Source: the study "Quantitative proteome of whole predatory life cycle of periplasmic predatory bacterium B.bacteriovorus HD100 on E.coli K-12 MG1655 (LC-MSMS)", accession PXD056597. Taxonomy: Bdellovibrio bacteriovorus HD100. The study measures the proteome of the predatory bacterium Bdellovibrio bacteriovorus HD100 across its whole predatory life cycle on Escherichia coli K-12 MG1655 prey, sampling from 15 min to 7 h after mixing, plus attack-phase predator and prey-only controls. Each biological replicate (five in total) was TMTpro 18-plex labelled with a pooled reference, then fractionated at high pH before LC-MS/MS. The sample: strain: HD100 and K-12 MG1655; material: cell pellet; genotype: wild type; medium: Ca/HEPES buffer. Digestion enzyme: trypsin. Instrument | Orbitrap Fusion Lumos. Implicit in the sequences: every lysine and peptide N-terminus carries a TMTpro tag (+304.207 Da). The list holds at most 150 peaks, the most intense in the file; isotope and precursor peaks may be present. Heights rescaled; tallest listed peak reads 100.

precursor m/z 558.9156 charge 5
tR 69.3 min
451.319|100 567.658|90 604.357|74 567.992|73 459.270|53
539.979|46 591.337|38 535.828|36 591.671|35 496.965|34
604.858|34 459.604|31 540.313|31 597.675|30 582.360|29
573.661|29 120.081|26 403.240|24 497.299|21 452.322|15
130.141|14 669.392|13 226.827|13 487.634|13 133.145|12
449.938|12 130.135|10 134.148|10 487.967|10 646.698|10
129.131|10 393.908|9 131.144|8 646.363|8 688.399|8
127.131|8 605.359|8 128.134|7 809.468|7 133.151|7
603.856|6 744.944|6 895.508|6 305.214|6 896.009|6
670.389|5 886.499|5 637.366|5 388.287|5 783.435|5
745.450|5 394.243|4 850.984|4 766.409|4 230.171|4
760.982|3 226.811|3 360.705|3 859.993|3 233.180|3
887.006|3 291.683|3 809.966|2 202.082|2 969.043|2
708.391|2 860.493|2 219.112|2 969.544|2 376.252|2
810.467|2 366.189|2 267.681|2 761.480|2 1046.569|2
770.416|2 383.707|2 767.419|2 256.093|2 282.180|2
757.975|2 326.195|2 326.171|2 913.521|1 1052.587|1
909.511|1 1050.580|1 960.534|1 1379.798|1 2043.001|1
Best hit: AFKDHPAIETAFANSMK (secure, 99%)
Formula: C108[13C]21H203N25[15N]6O34S; Calculated monoisotopic mass: 2789.5356 Da; Precursor error: +2.2 ppm; Organism: Bdellovibrio bacteriovorus; Order not fixed by the main ion series: F2-D4, P6-A7
Annotated peaks: 451.319 (y1); 604.357 (b5^2); 459.270 (b7^3); 539.979 (b9^3); 535.828 (b4^2); 496.965 (b8^3); 604.858 (b5^2 iso1); 459.604 (b7^3 iso1); 540.313 (b9^3 iso1); 582.360 (y2); 573.661 (b10^3); 120.081 (immonium F); 403.240 (b5^3); 497.299 (b8^3 iso1); 452.322 (y1 iso1); 130.141 (reporter ion); 669.392 (y3); 133.145 (reporter ion); 130.135 (reporter ion); 134.148 (reporter ion); 646.698 (b12^3 iso1); 129.131 (reporter ion); 131.144 (reporter ion); 646.363 (b12^3); 688.399 (b7^2); 127.131 (reporter ion); 605.359 (b5^2 iso2); 128.134 (reporter ion); 809.468 (b9^2); 133.151 (reporter ion); 744.944 (b8^2); 895.508 (b11^2); 305.214 (whole tag); 896.009 (b11^2 iso1); 670.389 (y3 iso1); 886.499 (b11-H2O^2); 783.435 (y4); 745.450 (b8^2 iso1); 850.984 (b10-H2O^2); 766.409 (y4-NH3); 859.993 (b10^2); 887.006 (b11-H2O^2 iso1); 291.683 (y2^2); 809.966 (b9^2 iso1); 202.082 (internal-NS); 969.043 (b12^2); 860.493 (b10^2 iso1); 219.112 (internal-AF); 969.544 (b12^2 iso1); 376.252 (b1); 810.467 (b9^2 iso2); 383.707 (y4-NH3^2); 767.419 (y4-NH3 iso1); 282.180 (internal-PAI); 326.195 (y3-H2O^2); 960.534 (b12-NH3^2)